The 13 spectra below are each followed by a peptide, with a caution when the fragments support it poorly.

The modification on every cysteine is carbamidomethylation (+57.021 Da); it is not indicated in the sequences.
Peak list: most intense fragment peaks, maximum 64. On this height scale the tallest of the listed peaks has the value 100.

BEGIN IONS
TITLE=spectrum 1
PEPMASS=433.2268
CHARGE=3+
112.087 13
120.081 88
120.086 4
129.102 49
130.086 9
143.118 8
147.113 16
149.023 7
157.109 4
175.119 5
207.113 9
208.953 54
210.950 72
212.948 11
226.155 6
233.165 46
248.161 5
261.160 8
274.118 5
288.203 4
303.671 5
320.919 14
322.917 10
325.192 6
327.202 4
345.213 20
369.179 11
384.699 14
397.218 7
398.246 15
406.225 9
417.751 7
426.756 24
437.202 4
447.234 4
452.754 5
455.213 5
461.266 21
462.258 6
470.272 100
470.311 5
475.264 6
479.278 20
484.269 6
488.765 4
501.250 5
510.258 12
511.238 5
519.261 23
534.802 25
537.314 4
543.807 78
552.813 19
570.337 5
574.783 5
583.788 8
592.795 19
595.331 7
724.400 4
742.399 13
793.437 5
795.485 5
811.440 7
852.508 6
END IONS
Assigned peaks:
mz,ion
147.113,y1
248.161,y2
345.213,y3
447.234,y7²⁺
519.261,y9²⁺
592.795,y10²⁺
261.160,b2
129.102,y1-H2O
130.086,y1-NH3
327.202,y3-H2O
570.337,y5-H3PO4
795.485,y7-H3PO4
398.246,y7-H3PO4²⁺
852.508,y8-H3PO4
426.756,y8-H3PO4²⁺
470.272,y9-H3PO4²⁺
510.258,y9-H2O²⁺
543.807,y10-H3PO4²⁺
583.788,y10-H2O²⁺
233.165,a2
226.155,int. PK
112.087,imm R-NH3
120.081,imm F
Possible peptides: {"IFSGPKRS(ph)PTK": "98%"}
Mods: phosphorylation on S8 | Mass error: -0.4 ppm | Protein match: Wings apart-like protein homolog (WAPL, Q7Z5K2) | Observed mass: 1296.659 Da

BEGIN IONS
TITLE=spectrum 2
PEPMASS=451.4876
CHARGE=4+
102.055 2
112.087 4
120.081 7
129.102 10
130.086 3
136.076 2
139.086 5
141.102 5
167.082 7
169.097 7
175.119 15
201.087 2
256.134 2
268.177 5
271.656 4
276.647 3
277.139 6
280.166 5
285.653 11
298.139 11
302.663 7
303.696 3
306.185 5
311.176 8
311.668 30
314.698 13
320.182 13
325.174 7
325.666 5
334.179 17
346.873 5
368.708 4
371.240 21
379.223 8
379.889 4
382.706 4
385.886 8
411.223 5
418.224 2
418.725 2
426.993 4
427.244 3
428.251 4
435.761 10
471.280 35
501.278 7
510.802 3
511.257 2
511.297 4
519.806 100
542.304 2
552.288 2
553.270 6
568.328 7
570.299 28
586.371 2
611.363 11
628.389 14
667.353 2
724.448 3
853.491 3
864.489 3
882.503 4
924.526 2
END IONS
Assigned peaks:
mz,ion
175.119,y1
628.389,y5
314.698,y5²⁺
371.240,y6²⁺
435.761,y7²⁺
471.280,y8²⁺
519.806,y9²⁺
346.873,y9³⁺
568.328,y10²⁺
379.223,y10³⁺
501.278,b4
611.363,y5-NH3
306.185,y5-NH3²⁺
724.448,y6-NH3
853.491,y7-NH3
427.244,y7-NH3²⁺
924.526,y8-NH3
510.802,y9-H2O²⁺
511.297,y9-NH3²⁺
268.177,b2-NH3
570.299,b5-H3PO4
285.653,b5-H3PO4²⁺
667.353,b6-H3PO4
334.179,b6-H3PO4²⁺
382.706,b7-H3PO4²⁺
418.224,b8-H3PO4²⁺
426.993,parent-H3PO4⁴⁺
141.102,int. PA-CO
169.097,int. PA
201.087,int. AE
298.139,int. PAE
411.223,int. PAEL
102.055,imm E
112.087,imm R-NH3
418.725,b8-H3PO4²⁺+i
Possible peptides: {"KRSES(ph)PPAELPSLRR": "98%"}
Mods: phosphorylation on S5 | Mass error: +0.7 ppm | Protein match: E3 ubiquitin-protein ligase TRIP12 (TRIP12, Q14669) | Observed mass: 1801.921 Da

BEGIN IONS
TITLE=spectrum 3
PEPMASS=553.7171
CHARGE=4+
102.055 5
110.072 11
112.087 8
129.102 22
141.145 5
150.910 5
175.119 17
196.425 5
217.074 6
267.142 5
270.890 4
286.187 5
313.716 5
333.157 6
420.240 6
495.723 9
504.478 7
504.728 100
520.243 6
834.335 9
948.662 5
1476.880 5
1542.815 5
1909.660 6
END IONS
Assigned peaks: none made
Possible peptides: unidentified
Observed mass: 2210.839 Da

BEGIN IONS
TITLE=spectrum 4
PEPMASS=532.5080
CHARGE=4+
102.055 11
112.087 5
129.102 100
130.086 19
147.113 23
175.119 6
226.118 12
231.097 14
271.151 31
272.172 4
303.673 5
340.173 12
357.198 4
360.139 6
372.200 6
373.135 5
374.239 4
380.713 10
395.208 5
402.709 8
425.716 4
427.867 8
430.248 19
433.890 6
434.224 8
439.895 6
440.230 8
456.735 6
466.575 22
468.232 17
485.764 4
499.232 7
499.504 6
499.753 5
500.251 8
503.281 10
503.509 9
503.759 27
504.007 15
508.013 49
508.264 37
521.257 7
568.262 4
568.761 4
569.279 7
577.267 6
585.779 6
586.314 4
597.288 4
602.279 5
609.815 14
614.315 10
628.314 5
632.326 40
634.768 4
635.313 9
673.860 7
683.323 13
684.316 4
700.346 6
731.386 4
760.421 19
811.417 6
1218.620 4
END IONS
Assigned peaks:
mz,ion
147.113,y1
374.239,y3
503.281,y4
632.326,y5
760.421,y6
380.713,y6²⁺
430.248,y7²⁺
1218.620,y10
609.815,y10²⁺
673.860,y11²⁺
271.151,b2
634.768,b10²⁺
499.232,b12³⁺
129.102,y1-H2O
130.086,y1-NH3
614.315,y5-H2O
372.200,y6-NH3²⁺
485.764,y8-H2O²⁺
340.173,b3-H3PO4
468.232,b4-H3PO4
569.279,b5-H3PO4
683.323,b6-H3PO4
811.417,b7-H3PO4
456.735,b8-H3PO4²⁺
585.779,b10-H3PO4²⁺
635.313,b11-H3PO4²⁺
508.013,parent-H3PO4⁴⁺
231.097,int. TE
360.139,int. TEE
373.135,int. EEN
102.055,imm E
112.087,imm R-NH3
508.264,parent-H3PO4⁴⁺+i
684.316,b6-H3PO4+i
Possible peptides: {"RNS(ph)QTNKTEEVKEENLK": "95%"}
Mods: phosphorylation on S3 | Mass error: +1.1 ppm | Protein match: WD repeat and HMG-box DNA-binding protein 1 (WDHD1, O75717) | Observed mass: 2126.003 Da

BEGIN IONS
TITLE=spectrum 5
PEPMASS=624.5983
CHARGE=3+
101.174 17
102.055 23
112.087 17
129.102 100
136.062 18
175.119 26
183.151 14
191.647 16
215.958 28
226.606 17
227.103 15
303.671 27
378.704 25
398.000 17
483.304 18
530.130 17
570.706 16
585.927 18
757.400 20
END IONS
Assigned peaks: none made
Possible peptides: none found
Observed mass: 1870.773 Da

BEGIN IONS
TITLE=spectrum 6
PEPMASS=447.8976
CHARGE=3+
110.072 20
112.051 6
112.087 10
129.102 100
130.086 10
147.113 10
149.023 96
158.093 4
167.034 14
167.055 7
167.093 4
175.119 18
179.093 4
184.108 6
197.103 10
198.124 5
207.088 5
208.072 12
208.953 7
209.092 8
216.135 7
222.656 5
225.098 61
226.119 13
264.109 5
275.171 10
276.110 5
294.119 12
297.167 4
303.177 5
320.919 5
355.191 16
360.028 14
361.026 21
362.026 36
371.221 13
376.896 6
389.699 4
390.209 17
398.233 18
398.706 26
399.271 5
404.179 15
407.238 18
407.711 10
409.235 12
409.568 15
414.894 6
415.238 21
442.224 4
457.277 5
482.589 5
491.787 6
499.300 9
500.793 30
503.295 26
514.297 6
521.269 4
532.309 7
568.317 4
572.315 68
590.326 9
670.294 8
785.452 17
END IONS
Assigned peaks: none made
Possible peptides: unassigned
Observed mass: 1340.671 Da

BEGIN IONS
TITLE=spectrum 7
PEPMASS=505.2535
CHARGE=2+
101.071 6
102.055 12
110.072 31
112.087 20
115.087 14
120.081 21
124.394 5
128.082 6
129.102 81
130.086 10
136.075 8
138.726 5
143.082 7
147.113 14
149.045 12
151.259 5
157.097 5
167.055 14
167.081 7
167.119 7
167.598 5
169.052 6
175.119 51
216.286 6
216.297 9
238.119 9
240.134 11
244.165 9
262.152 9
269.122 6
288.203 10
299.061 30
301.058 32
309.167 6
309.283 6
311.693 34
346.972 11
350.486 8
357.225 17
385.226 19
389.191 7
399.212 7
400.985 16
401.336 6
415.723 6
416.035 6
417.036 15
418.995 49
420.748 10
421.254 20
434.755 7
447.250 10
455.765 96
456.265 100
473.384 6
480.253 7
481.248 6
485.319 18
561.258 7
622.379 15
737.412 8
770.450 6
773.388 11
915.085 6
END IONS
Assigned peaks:
mz,ion
175.119,y1
288.203,y2
143.082,b2
357.225,y3-H3PO4
485.319,y4-H3PO4
622.379,y5-H3PO4
311.693,y5-H3PO4²⁺
385.226,y6-H3PO4²⁺
420.748,y7-H3PO4²⁺
737.412,b7-H3PO4
115.087,a2
262.152,a3
456.265,parent-H3PO4²⁺
110.072,imm H
112.087,imm R-NH3
120.081,imm F
Possible peptides: {"AAFHKS(ph)IR": "99%"}
Mods: phosphorylation on S6 | Mass error: +1.8 ppm | Protein match: Desmoglein-2 (DSG2, Q14126) | Observed mass: 1008.492 Da

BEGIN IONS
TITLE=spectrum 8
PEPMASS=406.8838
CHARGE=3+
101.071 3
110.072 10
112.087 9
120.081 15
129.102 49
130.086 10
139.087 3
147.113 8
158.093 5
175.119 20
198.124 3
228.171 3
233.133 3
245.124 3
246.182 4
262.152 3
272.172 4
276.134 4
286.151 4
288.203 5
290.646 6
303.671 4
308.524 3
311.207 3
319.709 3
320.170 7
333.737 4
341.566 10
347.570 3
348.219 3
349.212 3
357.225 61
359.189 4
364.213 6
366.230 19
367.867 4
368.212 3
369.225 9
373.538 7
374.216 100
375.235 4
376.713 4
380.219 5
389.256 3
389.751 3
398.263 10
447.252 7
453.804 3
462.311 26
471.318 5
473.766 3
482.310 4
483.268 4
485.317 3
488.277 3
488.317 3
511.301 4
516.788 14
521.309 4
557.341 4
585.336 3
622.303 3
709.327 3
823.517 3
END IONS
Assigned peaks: none made
Possible peptides: none found
Observed mass: 1217.630 Da

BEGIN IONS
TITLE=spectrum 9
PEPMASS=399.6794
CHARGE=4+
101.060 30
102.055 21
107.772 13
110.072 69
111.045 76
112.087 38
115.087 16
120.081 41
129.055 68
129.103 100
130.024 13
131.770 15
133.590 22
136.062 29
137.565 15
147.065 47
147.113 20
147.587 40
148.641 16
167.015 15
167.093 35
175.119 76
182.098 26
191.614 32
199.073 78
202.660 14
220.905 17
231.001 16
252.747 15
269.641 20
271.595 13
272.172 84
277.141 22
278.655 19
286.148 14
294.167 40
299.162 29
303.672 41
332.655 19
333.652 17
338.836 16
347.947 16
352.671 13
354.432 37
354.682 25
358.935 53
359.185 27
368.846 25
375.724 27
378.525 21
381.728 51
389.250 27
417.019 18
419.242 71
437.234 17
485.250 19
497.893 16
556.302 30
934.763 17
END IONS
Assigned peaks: none made
Possible peptides: no confident match
Observed mass: 1594.688 Da

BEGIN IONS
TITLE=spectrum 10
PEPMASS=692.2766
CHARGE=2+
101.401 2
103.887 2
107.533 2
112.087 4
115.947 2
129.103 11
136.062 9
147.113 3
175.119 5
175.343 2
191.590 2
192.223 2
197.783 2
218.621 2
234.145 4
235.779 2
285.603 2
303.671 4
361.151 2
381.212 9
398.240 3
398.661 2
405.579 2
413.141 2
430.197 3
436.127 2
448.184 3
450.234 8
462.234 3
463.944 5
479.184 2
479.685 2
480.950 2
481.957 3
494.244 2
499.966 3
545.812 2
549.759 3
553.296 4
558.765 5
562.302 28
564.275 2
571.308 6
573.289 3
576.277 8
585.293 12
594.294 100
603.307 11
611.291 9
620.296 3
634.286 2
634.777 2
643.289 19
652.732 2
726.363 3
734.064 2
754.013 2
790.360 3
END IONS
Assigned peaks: none made
Possible peptides: not identified
Observed mass: 1382.539 Da

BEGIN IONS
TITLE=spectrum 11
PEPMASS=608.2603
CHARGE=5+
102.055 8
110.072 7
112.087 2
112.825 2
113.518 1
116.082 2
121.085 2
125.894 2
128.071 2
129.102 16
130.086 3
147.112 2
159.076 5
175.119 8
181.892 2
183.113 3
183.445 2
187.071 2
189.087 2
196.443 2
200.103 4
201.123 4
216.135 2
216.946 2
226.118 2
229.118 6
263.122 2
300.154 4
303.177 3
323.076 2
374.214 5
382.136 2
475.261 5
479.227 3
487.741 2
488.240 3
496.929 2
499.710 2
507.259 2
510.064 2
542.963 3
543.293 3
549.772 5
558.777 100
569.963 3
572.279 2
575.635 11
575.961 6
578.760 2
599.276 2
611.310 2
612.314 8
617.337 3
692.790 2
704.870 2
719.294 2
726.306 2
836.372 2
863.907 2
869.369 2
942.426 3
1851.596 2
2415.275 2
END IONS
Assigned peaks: none made
Possible peptides: unassigned
Observed mass: 3036.265 Da

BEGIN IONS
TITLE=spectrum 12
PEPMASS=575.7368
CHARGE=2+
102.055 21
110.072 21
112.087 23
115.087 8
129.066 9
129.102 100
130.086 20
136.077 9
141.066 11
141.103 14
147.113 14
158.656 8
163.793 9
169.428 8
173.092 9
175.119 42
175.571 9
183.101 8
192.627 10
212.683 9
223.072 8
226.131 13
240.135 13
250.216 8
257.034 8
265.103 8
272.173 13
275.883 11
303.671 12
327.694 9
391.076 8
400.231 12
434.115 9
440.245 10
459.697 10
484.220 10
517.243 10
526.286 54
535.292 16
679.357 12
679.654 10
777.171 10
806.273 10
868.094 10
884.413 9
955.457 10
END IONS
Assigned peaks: none made
Possible peptides: unassigned
Observed mass: 1149.459 Da

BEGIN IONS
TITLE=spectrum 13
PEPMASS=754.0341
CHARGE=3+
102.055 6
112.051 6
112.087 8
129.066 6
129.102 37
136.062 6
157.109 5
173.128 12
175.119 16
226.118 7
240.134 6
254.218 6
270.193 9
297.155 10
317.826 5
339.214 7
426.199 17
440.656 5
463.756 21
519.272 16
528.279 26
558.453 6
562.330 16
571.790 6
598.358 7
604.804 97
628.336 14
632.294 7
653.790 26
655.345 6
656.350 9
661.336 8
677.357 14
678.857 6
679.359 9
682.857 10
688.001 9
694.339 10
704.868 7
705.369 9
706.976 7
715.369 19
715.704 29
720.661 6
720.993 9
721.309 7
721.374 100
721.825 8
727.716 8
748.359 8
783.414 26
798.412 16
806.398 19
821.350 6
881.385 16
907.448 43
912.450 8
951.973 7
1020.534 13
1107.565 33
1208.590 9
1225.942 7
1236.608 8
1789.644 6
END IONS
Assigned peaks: none made
Possible peptides: none found
Observed mass: 2259.080 Da

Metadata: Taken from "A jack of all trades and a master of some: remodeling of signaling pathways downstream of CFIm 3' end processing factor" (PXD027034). The sample is from Homo sapiens. For these measurements the instrument was Q Exactive HF.